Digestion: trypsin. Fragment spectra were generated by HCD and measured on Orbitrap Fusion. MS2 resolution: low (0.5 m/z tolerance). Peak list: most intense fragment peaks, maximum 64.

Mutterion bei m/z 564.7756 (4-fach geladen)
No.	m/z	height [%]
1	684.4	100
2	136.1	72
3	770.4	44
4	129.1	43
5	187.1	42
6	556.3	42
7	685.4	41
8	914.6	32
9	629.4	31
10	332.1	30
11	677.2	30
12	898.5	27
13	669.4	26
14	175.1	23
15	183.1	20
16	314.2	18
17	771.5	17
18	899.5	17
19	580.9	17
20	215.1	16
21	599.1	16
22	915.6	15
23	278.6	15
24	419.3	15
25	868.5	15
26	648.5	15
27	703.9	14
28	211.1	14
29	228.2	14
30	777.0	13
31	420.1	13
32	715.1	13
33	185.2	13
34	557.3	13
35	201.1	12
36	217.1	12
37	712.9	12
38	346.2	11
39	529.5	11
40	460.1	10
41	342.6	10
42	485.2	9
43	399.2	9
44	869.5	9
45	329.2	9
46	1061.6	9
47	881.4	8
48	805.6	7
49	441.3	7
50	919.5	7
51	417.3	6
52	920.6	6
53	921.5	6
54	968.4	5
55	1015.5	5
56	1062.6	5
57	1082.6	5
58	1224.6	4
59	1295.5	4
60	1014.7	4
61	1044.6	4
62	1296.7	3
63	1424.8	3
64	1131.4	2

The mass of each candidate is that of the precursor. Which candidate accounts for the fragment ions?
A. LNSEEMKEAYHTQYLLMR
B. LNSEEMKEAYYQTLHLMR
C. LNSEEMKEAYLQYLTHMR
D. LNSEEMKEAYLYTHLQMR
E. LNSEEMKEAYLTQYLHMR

B fits best. Matched ions (b and y): 15 for A, 20 for B, 14 for C, 16 for D and 15 for E.

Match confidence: near certain, 99%
What each peak is:
136.1: Imm-Y
175.1: y1
211.1: b2-NH3
228.2: b2
419.3: y3
556.3: y4
557.3: y4 isotope
648.5: y10++
669.4: y5
677.2: y16+++
703.9: y11-H2O++
712.9: y11++
715.1: y17+++
770.4: y6
771.5: y6 isotope
777.0: y12++
881.4: y7-NH3
898.5: y7
899.5: y7 isotope
919.5: b15++
1044.6: y8-NH3
1061.6: y8
1062.6: y8 isotope
1224.6: y9
1295.5: y10
1296.7: y10 isotope
1424.8: y11